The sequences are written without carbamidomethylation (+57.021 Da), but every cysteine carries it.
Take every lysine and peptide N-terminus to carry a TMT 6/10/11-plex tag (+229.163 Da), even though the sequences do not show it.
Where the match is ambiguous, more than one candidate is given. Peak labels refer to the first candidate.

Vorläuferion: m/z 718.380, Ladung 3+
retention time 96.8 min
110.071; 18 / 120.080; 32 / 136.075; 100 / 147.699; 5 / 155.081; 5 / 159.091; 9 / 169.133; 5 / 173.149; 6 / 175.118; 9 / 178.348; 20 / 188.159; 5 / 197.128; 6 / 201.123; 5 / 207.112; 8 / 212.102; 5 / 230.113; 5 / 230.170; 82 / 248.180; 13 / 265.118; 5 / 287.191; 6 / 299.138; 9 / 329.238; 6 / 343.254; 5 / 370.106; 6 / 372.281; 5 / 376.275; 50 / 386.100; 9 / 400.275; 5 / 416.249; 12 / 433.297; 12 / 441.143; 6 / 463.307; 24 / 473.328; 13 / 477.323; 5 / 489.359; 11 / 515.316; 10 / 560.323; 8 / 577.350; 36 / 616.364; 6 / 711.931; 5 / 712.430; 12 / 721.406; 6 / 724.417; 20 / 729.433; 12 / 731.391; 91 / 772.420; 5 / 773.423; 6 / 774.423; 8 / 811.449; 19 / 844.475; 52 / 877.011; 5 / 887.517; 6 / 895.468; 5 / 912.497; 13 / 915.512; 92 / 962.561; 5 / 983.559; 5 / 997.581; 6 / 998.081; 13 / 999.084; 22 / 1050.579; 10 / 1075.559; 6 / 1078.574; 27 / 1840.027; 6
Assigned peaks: immonium F at 120.080, immonium Y at 136.075, immonium W at 159.091, VT internal at 201.123, cleaved tag at 230.170, YT internal at 265.118, y1 at 376.275, b1 at 416.249, y2 at 463.307, b2 at 515.316, y3-NH3 at 560.323, y3 at 577.350, b3 at 616.364, y4 at 724.417, b4 at 731.391, y5 at 811.449, b5 at 844.475, a6 at 887.517, y6-NH3 at 895.468, y6 at 912.497, b6 at 915.512, a7 at 1050.579, y7 at 1075.559, b7 at 1078.574
Possible sequences:
#1 WVTDLAYYTSFNSK - 0.99
Intensity explained: 69%; Cleavages seen: 13 of 13; Protein match: Centrosomal protein of 192 kDa (CEP192, Q8TEP8); Residues: 480-493; Protein's organism: Homo sapiens; Order taken from the database: none

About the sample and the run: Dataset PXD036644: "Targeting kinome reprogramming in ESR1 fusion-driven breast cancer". Species in the dataset: Homo sapiens and Mus musculus. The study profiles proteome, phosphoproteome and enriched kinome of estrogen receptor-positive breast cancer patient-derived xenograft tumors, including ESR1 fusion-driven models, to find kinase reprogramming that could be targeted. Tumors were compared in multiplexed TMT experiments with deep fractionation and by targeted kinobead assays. Sample conditions: material: patient-derived xenograft tumor; clinical group: ER-positive breast cancer; fraction: 04. The enzyme used for digestion was trypsin. Acquisition details: instrument LTQ Orbitrap, fragmentation HCD.